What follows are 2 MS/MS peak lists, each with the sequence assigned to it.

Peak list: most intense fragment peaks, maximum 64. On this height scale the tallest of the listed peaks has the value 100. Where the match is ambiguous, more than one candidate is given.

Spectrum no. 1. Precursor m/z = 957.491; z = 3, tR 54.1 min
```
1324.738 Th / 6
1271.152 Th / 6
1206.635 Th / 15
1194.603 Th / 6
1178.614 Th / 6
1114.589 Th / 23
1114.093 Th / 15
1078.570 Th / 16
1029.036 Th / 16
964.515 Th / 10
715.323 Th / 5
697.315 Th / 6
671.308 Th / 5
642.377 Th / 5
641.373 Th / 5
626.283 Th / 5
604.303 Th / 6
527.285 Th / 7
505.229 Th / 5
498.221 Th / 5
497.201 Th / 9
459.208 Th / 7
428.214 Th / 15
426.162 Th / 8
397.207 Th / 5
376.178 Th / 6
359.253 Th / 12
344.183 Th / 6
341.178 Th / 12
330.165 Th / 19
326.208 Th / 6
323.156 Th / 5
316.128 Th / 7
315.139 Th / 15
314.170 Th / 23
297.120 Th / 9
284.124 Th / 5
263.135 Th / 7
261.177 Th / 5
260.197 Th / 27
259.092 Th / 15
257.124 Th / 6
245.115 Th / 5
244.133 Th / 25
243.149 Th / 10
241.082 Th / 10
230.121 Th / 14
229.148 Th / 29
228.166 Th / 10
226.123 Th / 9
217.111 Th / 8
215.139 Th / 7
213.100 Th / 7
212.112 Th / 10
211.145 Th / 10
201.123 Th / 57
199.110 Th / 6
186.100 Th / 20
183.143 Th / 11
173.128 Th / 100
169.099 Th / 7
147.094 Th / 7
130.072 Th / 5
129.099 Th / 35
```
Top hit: SLEEGQAVEFEVVEGDRGPQAANVVKL, strong, 90%
Chemical formula: C124H200N34O44 | Backbone bonds with an ion: 9 of 26 | Protein match: Cold shock protein CspA (cspA, Q7A2R8)
Peaks accounted for:
173.128 → a(2)
201.123 → b(2)
257.124 → internal GQA
260.197 → y(2)
330.165 → b(3)
428.214 → internal QAVE
459.208 → b(4)
498.221 → b(5)-H2O
505.229 → internal VEFE
626.283 → b(6)-H2O
697.315 → b(7)-H2O
715.323 → b(7)
964.515 → y(18)++
1029.036 → y(19)++
1078.570 → y(20)++
1114.093 → y(21)++
1114.589 → y(21)++ 13C
1206.635 → y(23)++
1271.152 → y(24)++
1324.738 → y(13)

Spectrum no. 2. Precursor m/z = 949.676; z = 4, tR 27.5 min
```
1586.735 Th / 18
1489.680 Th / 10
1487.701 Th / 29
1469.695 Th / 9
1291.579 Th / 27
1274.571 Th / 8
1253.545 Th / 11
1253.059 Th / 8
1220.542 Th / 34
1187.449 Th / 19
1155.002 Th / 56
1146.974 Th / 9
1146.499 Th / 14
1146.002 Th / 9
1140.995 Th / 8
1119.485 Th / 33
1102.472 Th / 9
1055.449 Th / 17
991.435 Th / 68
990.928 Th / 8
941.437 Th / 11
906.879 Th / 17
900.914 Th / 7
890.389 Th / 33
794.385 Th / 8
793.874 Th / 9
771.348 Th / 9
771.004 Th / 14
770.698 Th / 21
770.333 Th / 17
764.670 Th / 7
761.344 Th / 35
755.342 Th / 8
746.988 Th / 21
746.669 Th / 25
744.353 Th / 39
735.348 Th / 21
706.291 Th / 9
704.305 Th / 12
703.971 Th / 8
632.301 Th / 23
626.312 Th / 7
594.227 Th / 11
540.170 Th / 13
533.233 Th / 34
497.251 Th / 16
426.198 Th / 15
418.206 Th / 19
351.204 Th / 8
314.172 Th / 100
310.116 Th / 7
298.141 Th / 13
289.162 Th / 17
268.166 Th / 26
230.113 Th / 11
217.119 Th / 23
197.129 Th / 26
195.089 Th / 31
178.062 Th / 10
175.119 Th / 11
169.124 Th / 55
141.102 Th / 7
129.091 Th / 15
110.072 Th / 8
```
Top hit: GHDDDSSSKEEPAKEEAPAEQAPVATQTEEVDENR, very strong, 99%
Chemical formula: C153H239N45O68 | Backbone bonds with an ion: 19 of 34 | Protein match: Dihydrolipoyllysine-residue acetyltransferase component of pyruvate dehydrogenase complex (pdhC, Q59821)
Peaks accounted for:
110.072 → immonium H
175.119 → y(1)
195.089 → b(2)
197.129 → internal PV
230.113 → internal TQ
268.166 → internal APV
289.162 → y(2)
298.141 → internal EPA
310.116 → b(3)
418.206 → y(3)
426.198 → internal PAEQ
533.233 → y(4)
540.170 → b(5)
594.227 → b(11)++
626.312 → internal PAKEEA
632.301 → y(5)
703.971 → b(20)+++
704.305 → b(20)+++ 13C
735.348 → y(13)-H2O++
744.353 → y(13)++
761.344 → y(6)
770.333 → b(22)+++
890.389 → y(7)
906.879 → b(17)++
990.928 → b(19)++
991.435 → y(8)
1055.449 → b(20)++
1102.472 → y(9)-NH3
1119.485 → y(9)
1146.002 → b(22)-H2O++
1146.499 → b(22)-H2O++ 13C
1155.002 → b(22)++
1187.449 → b(11)
1220.542 → y(10)
1253.059 → b(24)++
1291.579 → y(11)
1469.695 → y(13)-H2O
1487.701 → y(13)

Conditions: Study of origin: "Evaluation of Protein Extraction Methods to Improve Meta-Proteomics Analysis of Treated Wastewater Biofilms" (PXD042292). The protease used was trypsin. Data acquired on Q Exactive HF.